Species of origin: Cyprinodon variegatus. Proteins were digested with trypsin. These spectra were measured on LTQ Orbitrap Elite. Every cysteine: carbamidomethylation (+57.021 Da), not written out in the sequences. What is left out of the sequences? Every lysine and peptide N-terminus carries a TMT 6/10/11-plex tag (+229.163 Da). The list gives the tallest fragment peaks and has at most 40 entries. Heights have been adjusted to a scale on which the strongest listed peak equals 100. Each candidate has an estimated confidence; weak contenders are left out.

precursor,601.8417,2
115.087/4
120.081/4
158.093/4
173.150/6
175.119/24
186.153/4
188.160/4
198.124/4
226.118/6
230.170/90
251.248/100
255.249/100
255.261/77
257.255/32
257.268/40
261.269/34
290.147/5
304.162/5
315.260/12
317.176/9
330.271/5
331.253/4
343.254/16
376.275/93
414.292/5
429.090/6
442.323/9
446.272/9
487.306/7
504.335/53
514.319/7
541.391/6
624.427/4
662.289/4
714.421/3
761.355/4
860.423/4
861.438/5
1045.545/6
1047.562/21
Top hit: LVVWGEDR
Confidence in the match: 90%
Next best: n/a
Mods: only the fixed ones | Theoretical neutral mass: 1201.6658 Da | Bond coverage: 5 of 7 | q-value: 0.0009 | Protein match: Methylcrotonoyl-CoA carboxylase subunit alpha, mitochondrial (A0A3Q2GJS0) | Observed mass: 1201.669 Da | Order not fixed by the main ion series: W4-E6
Peak labels: 175.119: y1, 290.147: y2, 662.289: y5, 761.355: y6, 860.423: y7, 343.254: b1, 442.323: b2, 541.391: b3, 158.093: y1-17, 315.260: a1, 230.170: intact tag